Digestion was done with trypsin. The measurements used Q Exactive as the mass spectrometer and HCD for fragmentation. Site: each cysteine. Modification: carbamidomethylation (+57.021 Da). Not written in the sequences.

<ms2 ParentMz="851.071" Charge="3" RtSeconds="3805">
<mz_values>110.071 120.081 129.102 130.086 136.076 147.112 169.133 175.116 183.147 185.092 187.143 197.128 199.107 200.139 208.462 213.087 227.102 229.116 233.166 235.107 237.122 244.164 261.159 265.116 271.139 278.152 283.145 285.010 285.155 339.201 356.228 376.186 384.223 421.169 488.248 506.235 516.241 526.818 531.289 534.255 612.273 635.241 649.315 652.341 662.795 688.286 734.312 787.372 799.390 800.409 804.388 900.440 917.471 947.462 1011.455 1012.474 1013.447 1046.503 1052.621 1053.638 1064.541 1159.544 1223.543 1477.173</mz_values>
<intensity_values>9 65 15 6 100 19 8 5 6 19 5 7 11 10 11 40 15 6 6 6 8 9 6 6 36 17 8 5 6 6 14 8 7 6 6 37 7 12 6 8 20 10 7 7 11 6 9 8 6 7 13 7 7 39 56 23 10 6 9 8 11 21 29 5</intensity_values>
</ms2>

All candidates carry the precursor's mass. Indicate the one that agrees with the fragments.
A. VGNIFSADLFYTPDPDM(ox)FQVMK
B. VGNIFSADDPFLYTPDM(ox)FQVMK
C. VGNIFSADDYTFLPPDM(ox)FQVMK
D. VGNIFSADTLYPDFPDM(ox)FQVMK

(A)
The b and y ion matches total 15 for A, 10 for B, 10 for C and 10 for D.

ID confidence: high
Annotation:
m/z 120.081: imm F
m/z 129.102: a2
m/z 130.086: y1-NH3
m/z 136.076: imm Y
m/z 147.112: y1
m/z 185.092: int PD-CO
m/z 199.107: int TP
m/z 213.087: int PD
m/z 229.116: int DL
m/z 233.166: int IF-CO
m/z 235.107: int FS
m/z 237.122: int YT-CO
m/z 261.159: int IF
m/z 265.116: int YT
m/z 271.139: b3
m/z 278.152: y2
m/z 285.155: int GNI
m/z 356.228: a4
m/z 376.186: int DLF
m/z 384.223: b4
m/z 421.169: int FSAD
m/z 488.248: y4-NH3
m/z 506.235: y8++
m/z 531.289: b5
m/z 612.273: y10++
m/z 652.341: y5
m/z 662.795: y11++
m/z 734.312: int PDM(ox)FQV
m/z 799.390: y6
m/z 804.388: b8
m/z 900.440: b9-NH3
m/z 917.471: b9
m/z 947.462: y8-CH4SO
m/z 1011.455: y8
m/z 1064.541: b10
m/z 1159.544: y10-CH4SO
m/z 1223.543: y10